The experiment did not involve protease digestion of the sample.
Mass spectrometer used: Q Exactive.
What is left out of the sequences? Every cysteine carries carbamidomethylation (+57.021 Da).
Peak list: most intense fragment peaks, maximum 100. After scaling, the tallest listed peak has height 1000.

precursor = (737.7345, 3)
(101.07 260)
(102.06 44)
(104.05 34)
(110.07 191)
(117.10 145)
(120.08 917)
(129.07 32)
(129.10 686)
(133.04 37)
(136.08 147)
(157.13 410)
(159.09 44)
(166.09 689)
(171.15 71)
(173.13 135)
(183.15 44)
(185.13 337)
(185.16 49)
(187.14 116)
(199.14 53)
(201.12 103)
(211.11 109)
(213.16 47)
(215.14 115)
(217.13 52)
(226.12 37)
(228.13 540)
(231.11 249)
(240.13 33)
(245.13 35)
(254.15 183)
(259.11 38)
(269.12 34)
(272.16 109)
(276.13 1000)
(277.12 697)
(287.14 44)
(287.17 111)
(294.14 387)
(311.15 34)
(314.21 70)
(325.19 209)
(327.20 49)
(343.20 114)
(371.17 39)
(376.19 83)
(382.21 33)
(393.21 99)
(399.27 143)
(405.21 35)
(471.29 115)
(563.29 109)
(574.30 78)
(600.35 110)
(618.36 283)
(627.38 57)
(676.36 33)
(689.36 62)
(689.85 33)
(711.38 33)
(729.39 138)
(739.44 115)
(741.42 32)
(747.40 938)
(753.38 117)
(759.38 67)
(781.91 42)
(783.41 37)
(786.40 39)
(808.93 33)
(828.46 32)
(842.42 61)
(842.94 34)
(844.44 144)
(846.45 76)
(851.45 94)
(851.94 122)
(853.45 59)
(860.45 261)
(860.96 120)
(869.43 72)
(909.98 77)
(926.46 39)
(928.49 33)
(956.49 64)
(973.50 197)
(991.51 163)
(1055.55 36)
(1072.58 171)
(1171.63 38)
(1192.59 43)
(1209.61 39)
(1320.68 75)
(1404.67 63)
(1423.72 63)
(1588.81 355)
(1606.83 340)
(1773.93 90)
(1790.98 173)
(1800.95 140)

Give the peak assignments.
Imm-Q: 101.07
Imm-E: 102.06
Imm-F: 120.08
a2: 157.13
y1: 166.09
internal VV-CO: 171.15
internal LS-CO: 173.13
b2: 185.13
internal LV-CO: 185.16
internal TL-CO: 187.14
internal VV: 199.14
internal LS: 201.12
internal LV: 213.16
internal TL: 215.14
internal PF-CO: 217.13
internal VQ: 228.13
internal PF: 245.13
b3-H2O: 254.15
internal GQT-H2O: 269.12
b3: 272.16
y2-H2O: 276.13
y2-NH3: 277.12
internal GQT: 287.14
internal SAK: 287.17
y2: 294.14
internal TLV: 314.21
b4-H2O: 325.19
internal VVQ: 327.20
b4: 343.20
y3-NH3: 376.19
y3: 393.21
internal KFE: 405.21
b5: 471.29
internal PFSNK: 574.30
b6-H2O: 600.35
b6: 618.36
b13 2+: 689.36
b7-H2O: 729.39
b7: 747.40
b14 2+: 753.38
b8: 844.44
b16-H2O 2+: 851.45
b16-NH3 2+: 851.94
b16 2+: 860.45
b17 2+: 909.98
b9-H2O: 973.50
b9: 991.51
b11: 1192.59
b12: 1320.68
b15-H2O: 1588.81
b15: 1606.83
b17-H2O: 1800.95

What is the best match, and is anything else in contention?
- ALSAKFEPFSNKGQTLVVQF, almost certain, 99%